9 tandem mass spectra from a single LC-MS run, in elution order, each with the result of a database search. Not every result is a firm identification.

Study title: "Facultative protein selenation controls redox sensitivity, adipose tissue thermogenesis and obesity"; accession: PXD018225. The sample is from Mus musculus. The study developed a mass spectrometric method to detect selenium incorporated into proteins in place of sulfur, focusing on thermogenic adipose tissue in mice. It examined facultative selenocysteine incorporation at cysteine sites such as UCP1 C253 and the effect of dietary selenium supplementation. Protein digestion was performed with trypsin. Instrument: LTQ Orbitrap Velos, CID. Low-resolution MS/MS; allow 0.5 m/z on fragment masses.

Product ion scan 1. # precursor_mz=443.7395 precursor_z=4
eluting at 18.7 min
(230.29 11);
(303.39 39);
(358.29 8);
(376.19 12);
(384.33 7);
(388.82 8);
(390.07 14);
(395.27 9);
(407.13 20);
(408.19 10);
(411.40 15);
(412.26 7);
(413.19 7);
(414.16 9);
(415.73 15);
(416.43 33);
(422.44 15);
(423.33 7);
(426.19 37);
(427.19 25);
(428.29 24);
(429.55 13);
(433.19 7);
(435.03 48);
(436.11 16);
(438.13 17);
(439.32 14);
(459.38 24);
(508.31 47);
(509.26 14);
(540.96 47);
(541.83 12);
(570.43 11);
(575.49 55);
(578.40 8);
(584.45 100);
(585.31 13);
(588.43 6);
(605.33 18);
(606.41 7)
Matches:
1. [TMT6plex]-RLESDSYSPPHVR: 99%
PTMs: a TMT 6/10/11-plex tag on the N-terminus
Measured neutral mass: 1770.929 Da
Order taken from the database: R1-D5, H11-R13
Peak labels: 411.40 (y3) | 508.31 (y4) | 605.33 (y5) | 303.39 (y5^2) | 415.73 (b5^2) | 459.38 (b6^2) | 540.96 (b7^2) | 584.45 (b8^2) | 588.43 (y5-NH3) | 575.49 (b8-H2O^2) | 358.29 (a1 or b4^2) | 509.26 (y4 isotope) | 606.41 (y5 isotope)

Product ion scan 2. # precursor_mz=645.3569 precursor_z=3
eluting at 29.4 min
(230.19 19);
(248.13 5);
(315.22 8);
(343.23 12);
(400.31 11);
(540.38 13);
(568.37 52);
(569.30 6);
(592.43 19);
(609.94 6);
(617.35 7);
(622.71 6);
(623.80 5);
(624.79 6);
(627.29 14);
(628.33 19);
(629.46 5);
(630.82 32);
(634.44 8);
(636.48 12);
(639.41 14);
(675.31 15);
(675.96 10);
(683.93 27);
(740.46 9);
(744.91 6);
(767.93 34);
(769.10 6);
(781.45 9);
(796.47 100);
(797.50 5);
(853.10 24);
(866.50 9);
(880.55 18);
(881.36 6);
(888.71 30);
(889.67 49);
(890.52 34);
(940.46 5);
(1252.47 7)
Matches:
1. [TMT6plex]-IGPAPPGSATVC[Nethylmaleimide]RPTR: 90%
PTMs: a TMT 6/10/11-plex tag on the N-terminus and N-ethylmaleimide on C12
Measured neutral mass: 1933.049 Da
Order taken from the database: P3-A4, P5-R13, P14-T15
Peak labels: 683.93 (y12^2) | 767.93 (y14^2) | 796.47 (y15^2) | 343.23 (b1) | 400.31 (b2) | 568.37 (b4) | 781.45 (b13^2) | 880.55 (b15^2) | 740.46 (y5-NH3) | 940.46 (y7-NH3) | 315.22 (a1) | 675.31 (y12-NH3^2 or y12-H2O^2) | 639.41 (parent-H2O^3) | 569.30 (b4 isotope)

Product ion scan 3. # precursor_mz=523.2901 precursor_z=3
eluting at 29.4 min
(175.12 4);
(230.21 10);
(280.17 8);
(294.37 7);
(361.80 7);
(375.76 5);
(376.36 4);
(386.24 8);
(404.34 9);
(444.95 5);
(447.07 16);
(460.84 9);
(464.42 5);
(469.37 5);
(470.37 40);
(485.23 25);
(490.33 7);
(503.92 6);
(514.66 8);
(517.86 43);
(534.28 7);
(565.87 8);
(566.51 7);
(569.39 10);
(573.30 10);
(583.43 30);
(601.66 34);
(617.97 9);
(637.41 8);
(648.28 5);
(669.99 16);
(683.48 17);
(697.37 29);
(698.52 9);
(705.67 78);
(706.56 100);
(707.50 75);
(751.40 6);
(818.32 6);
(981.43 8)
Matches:
1. [TMT6plex]-K[TMT6plex]YGLNMC[Nethylmaleimide]R: 99%
PTMs: a TMT 6/10/11-plex tag on the N-terminus, a TMT 6/10/11-plex tag on K1 and N-ethylmaleimide on C7
Measured neutral mass: 1566.848 Da
Order taken from the database: none
Peak labels: 175.12 (y1) | 534.28 (y3) | 648.28 (y4) | 818.32 (y6) | 981.43 (y7) | 294.37 (b1^2) | 375.76 (b2^2) | 404.34 (b3^2) | 460.84 (b4^2) | 517.86 (b5^2) | 583.43 (b6^2) | 697.37 (b7^2) | 386.24 (y2-NH3)

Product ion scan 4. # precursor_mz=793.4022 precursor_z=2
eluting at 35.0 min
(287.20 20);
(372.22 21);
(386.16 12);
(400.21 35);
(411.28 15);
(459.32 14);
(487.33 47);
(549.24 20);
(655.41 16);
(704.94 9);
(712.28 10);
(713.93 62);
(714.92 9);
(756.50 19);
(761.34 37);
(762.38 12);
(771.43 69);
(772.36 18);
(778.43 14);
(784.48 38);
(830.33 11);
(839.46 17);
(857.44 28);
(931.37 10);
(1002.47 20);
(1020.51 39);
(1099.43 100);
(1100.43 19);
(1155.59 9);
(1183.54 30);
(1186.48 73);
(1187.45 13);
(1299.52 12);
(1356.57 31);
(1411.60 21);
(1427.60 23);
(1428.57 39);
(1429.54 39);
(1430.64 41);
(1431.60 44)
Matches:
1. [TMT6plex]-GLSPATTYYC[Nethylmaleimide]R: 99%
PTMs: a TMT 6/10/11-plex tag on the N-terminus and N-ethylmaleimide on C10
Measured neutral mass: 1584.790 Da
Order taken from the database: P4-A5
Peak labels: 830.33 (y5) | 931.37 (y6) | 1099.43 (y8) | 1186.48 (y9) | 1299.52 (y10) | 287.20 (b1) | 400.21 (b2) | 487.33 (b3) | 655.41 (b5) | 756.50 (b6) | 857.44 (b7) | 1020.51 (b8) | 1183.54 (b9) | 1411.60 (b10) | 386.16 (y2-NH3) | 549.24 (y3-NH3) | 712.28 (y4-NH3) | 839.46 (b7-H2O) | 372.22 (a2) | 459.32 (a3) | 1155.59 (a9) | 1002.47 (y7 or b8-H2O) | 784.48 (parent-H2O^2) | 1100.43 (y8 isotope) | 1187.45 (y9 isotope)

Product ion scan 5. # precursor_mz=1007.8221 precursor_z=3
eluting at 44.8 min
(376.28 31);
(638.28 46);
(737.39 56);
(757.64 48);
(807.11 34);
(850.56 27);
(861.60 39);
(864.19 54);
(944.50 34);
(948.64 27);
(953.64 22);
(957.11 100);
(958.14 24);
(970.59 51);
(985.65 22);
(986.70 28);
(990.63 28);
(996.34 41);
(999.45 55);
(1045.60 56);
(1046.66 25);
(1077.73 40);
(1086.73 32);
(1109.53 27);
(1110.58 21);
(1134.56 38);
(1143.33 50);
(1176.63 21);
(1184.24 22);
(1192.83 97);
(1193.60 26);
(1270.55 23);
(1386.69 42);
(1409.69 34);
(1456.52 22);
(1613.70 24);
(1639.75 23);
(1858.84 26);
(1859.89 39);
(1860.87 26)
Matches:
1. [TMT6plex]-HTQESC[Nethylmaleimide]ETWGVNGETGTLVDM[Oxidation]K[TMT6plex]: 90%
PTMs: a TMT 6/10/11-plex tag on the N-terminus, N-ethylmaleimide on C6, oxidation on M21 and a TMT 6/10/11-plex tag on K22
Measured neutral mass: 3020.444 Da
Order taken from the database: H1-T8, G13-E14, T15-T17, D20-M21
Peak labels: 376.28 (y1) | 638.28 (y3) | 737.39 (y4) | 850.56 (y5) | 1109.53 (y8) | 1409.69 (y11) | 1270.55 (b8) | 1456.52 (b9) | 757.64 (b10^2) | 807.11 (b11^2) | 864.19 (b12^2) | 957.11 (b14^2) | 1086.73 (b17^2) | 1143.33 (b18^2) | 1192.83 (b19^2) | 990.63 (y7-H2O) | 948.64 (b14-NH3^2) | 1184.24 (b19-NH3^2) | 1110.58 (y8 isotope)

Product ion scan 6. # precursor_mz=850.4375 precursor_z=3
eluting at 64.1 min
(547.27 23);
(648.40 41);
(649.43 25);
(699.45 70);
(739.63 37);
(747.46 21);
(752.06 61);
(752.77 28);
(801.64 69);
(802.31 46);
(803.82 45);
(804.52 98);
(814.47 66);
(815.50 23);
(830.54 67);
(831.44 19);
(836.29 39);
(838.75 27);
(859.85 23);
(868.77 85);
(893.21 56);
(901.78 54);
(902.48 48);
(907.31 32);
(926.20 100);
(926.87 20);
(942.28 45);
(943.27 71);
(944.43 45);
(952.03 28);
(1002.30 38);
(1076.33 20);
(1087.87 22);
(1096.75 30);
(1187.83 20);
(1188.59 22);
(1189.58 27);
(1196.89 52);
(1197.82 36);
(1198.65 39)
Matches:
1. [TMT6plex]-QLLDDEERITAETLYMSHR: 90%
PTMs: a TMT 6/10/11-plex tag on the N-terminus
Measured neutral mass: 2548.291 Da
Order taken from the database: L2-D4, R8-E12, T13-M16, S17-H18
Peak labels: 907.31 (y7) | 739.63 (y12^2) | 803.82 (y13^2) | 868.77 (y14^2) | 926.20 (y15^2) | 1096.75 (y18^2) | 699.45 (b4) | 814.47 (b5) | 943.27 (b6) | 1076.33 (b16^2) | 1187.83 (b18^2) | 859.85 (y14-NH3^2 or y14-H2O^2) | 815.50 (b5 isotope) | 944.43 (b6 isotope)

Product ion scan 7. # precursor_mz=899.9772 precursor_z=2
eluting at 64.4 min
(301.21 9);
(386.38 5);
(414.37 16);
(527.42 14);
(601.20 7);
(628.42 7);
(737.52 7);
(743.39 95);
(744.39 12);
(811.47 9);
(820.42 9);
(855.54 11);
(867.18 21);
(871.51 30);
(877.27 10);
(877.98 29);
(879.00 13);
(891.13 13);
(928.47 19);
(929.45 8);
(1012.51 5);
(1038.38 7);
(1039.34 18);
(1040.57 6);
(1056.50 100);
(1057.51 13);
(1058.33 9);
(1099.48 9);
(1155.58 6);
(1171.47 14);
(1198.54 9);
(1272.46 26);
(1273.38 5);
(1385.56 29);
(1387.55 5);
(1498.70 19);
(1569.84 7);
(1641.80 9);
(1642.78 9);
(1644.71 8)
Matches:
1. [TMT6plex]-AILTDQPMVC[Nethylmaleimide]TPR: 99%
PTMs: a TMT 6/10/11-plex tag on the N-terminus and N-ethylmaleimide on C10
Measured neutral mass: 1797.940 Da
Order taken from the database: P7-M8, C10-R13
Peak labels: 601.20 (y4) | 928.47 (y7) | 1056.50 (y8) | 1171.47 (y9) | 1272.46 (y10) | 1385.56 (y11) | 1498.70 (y12) | 301.21 (b1) | 414.37 (b2) | 527.42 (b3) | 628.42 (b4) | 743.39 (b5) | 871.51 (b6) | 1099.48 (b8) | 1198.54 (b9) | 1038.38 (y8-H2O) | 1039.34 (y8-NH3) | 386.38 (a2) | 891.13 (parent-H2O^2) | 744.39 (b5 isotope) | 929.45 (y7 isotope) | 1057.51 (y8 isotope) | 1273.38 (y10 isotope)

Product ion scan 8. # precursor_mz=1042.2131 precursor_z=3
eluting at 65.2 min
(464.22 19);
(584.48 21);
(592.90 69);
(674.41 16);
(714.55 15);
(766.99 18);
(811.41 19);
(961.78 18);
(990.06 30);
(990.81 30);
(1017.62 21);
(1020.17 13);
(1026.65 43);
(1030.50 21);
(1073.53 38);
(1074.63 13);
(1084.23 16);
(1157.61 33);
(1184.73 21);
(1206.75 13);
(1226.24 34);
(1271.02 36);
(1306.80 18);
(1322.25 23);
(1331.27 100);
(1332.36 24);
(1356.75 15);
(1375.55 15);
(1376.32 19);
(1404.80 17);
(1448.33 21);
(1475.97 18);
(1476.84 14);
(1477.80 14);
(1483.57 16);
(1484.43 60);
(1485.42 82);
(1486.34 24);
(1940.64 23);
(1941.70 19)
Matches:
1. [TMT6plex]-SFPLHFDENSFFAGDK[TMT6plex]NEAHK[TMT6plex]: 99%
PTMs: a TMT 6/10/11-plex tag on the N-terminus, a TMT 6/10/11-plex tag on K16 and a TMT 6/10/11-plex tag on K21
Measured neutral mass: 3123.617 Da
Order taken from the database: P3-L4, E8-F12, G14-D15, K16-N17, H20-K21
Peak labels: 584.48 (y3) | 1184.73 (y6) | 592.90 (y6^2) | 1356.75 (y8) | 714.55 (y9^2) | 1026.65 (y14^2) | 1084.23 (y15^2) | 1157.61 (y16^2) | 1226.24 (y17^2) | 1331.27 (y19^2) | 1404.80 (y20^2) | 464.22 (b2) | 674.41 (b4) | 811.41 (b5) | 1073.53 (b7) | 1206.75 (b17^2) | 1271.02 (b18^2) | 1306.80 (b19^2) | 1017.62 (y14-H2O^2) | 1322.25 (y19-H2O^2) | 766.99 (b11-H2O^2 or b16^3) | 961.78 (y13^2 or b15-H2O^2) | 1074.63 (b7 isotope)

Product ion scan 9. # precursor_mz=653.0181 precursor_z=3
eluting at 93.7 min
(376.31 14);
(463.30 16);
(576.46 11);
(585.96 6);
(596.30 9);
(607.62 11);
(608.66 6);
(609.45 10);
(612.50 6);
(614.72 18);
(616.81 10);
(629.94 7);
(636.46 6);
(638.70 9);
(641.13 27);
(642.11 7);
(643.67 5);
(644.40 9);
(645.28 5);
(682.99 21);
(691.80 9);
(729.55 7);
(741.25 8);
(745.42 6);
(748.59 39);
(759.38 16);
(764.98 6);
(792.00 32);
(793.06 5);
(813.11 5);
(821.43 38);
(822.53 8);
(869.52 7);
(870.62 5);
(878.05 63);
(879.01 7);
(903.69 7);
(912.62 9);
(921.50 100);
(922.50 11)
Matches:
1. [TMT6plex]-LTPAEEESNSLQLLSP: 60%
2. another sequence or form: 40%
Measured neutral mass: 1956.032 Da
Peak labels: 612.50 (b4) | 741.25 (b5) | 644.40 (b10^2) | 764.98 (b12^2) | 821.43 (b13^2) | 878.05 (b14^2) | 921.50 (b15^2) | 691.80 (b11-H2O^2) | 912.62 (b15-H2O^2)